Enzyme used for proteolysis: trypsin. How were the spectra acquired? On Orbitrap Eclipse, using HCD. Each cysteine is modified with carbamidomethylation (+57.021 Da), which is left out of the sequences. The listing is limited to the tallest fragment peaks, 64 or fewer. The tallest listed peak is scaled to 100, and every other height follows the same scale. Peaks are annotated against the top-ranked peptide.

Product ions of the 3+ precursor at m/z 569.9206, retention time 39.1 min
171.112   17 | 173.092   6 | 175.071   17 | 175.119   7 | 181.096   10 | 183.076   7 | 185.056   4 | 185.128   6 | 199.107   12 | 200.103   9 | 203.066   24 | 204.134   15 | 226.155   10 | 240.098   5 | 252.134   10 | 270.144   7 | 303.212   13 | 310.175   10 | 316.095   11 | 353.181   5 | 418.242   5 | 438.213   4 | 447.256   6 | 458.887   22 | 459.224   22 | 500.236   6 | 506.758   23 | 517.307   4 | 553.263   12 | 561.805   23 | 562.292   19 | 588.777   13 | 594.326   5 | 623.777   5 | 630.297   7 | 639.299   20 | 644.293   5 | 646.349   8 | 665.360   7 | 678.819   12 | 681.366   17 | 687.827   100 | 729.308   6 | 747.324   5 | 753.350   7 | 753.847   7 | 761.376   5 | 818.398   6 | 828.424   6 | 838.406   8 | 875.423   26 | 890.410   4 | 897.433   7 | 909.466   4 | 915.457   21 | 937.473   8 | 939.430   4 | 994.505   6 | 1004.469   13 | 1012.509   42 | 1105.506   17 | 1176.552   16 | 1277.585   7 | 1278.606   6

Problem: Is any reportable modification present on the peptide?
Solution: No modifications to list.

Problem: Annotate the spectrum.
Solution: 303.212 [y2 +RK], 418.242 [y3 +D], 517.307 [y4 +V], 646.349 [y5 +E], 761.376 [y6 +D], 818.398 [y7 +G], 875.423 [y8 +G], 438.213 [y8^2+], 1004.469 [y9 +E], 1105.506 [y10 +T], 553.263 [y10^2+], 1176.552 [y11 +A], 588.777 [y11^2+], 1277.585 [y12 +T], 639.299 [y12^2+], 687.827 [y13^2+ +P], 458.887 [y13^3+], 753.350 [y14^2+ +M], 203.066 [b2 +DS], 630.297 [y12-H2O^2+], 678.819 [y13-H2O^2+], 185.056 [b2-H2O], 316.095 [b3-H2O], 175.071 [a2], 171.112 [int PT-CO], 173.092 [int TA], 181.096 [int PT-H2O], 199.107 [int PT], 252.134 [int PTA-H2O], 270.144 [int PTA], 500.236 [int PTATE], 459.224 [y13^3+ M+1], 753.847 [y14^2+ M+1]

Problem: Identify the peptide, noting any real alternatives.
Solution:
1. DSMPTATEGGDEVDRK - very high